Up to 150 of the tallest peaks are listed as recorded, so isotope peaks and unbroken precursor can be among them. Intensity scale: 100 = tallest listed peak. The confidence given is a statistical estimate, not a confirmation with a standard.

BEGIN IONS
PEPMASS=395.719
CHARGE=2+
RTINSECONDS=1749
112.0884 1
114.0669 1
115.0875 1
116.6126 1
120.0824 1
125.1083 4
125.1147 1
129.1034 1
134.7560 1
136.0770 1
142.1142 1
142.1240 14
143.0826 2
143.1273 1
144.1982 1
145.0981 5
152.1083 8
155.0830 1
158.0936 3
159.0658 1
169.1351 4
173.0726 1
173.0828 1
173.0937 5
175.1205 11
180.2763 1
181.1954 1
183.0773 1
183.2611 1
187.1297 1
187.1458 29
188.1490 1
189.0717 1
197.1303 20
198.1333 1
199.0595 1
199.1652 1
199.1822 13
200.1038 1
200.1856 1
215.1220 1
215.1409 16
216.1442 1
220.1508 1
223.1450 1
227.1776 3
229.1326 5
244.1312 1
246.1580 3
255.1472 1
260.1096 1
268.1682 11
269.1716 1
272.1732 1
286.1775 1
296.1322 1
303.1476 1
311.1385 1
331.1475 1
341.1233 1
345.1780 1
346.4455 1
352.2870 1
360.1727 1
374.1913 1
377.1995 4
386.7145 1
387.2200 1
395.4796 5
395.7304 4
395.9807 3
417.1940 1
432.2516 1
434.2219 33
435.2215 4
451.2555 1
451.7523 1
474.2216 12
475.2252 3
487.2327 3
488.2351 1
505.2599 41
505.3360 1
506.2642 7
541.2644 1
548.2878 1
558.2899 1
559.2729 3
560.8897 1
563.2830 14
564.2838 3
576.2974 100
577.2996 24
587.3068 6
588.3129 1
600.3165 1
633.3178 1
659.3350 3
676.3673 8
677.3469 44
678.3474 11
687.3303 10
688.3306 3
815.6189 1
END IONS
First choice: LTAAGMAR
Certainty: near certain
Chemical formula: C32H59N11O10S; Calculated monoisotopic mass: 789.4167 Da; Share of listed intensity explained: 72%; Protein match: Creatine kinase U-type, mitochondrial (CKMT1A, P12532); Organism: Homo sapiens
Peak identities: 175.1205 = y1; 246.1580 = y2; 377.1995 = y3; 434.2219 = y4; 505.2599 = y5; 576.2974 = y6; 677.3469 = y7; 215.1409 = b2; 286.1775 = b3; 158.0936 = y1-17; 229.1326 = y2-17; 360.1727 = y3-17; 417.1940 = y4-17; 559.2729 = y6-17; 659.3350 = y7-18; 197.1303 = b2-18; 268.1682 = b3-18; 187.1458 = a2; 386.7145 = precursor-18^2+; 115.0875 = internal AA-28; 143.0826 = internal AA; 145.0981 = internal TA-28; 155.0830 = internal TA-18; 173.0937 = internal TA; 189.0717 = internal GM; 200.1038 = internal AAG; 244.1312 = internal TAA; 260.1096 = internal AGM; 331.1475 = internal AAGM; 112.0884 = imm(R-17); 188.1490 = a2 iso1; 198.1333 = b2-18 iso1; 216.1442 = b2 iso1; 269.1716 = b3-18 iso1; 387.2200 = precursor-18^2+ iso1; 435.2215 = y4 iso1; 506.2642 = y5 iso1; 577.2996 = y6 iso1; 678.3474 = y7 iso1

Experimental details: The origin of the sample is Homo sapiens. Fragment ions were generated by HCD.